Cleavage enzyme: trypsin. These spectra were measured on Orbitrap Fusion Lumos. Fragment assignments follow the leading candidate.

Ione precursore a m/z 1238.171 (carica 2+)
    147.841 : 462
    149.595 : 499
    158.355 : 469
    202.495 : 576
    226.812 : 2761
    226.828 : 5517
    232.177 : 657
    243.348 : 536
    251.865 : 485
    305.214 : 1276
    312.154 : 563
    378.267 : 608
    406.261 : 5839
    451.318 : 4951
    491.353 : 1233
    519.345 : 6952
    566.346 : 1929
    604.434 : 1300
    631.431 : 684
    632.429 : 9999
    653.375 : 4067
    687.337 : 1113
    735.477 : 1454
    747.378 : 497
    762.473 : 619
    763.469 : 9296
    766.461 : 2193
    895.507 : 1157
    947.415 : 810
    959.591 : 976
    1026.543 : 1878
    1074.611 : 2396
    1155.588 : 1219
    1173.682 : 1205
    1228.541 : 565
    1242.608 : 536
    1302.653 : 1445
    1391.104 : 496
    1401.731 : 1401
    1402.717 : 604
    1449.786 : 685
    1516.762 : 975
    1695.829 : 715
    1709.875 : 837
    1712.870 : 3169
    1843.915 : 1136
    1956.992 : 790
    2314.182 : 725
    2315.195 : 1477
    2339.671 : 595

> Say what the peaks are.
632.429 [b3], 763.469 [b4], 519.345 [b2], 406.261 [b1], 451.318 [y1], 653.375 [y3], 1712.870 [y12], 1074.611 [b7], 766.461 [y4], 566.346 [y2], 1026.543 [y6], 735.477 [a4], 1302.653 [y8], 1401.731 [y9], 604.434 [a3], 305.214 [intact tag], 491.353 [a2], 1155.588 [y7], 1173.682 [b8], 895.507 [y5], 1843.915 [y13], 687.337 [PVDVFE internal], 959.591 [b6], 1709.875 [b12], 1956.992 [y14], 1695.829 [y12-NH3], 1449.786 [b10], 378.267 [a1], 312.154 [PVD internal]

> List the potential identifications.
[TMTpro]-TIIMPVDVFEMELSDK[TMTpro] 99%

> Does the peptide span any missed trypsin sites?
Count: 0.

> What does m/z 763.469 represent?
The peak at m/z 763.469 is b4: the first 4 residues (TIIM), charge 1+.

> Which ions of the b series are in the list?
b1, b2, b3, b4, b6, b7, b8, b10 and b12.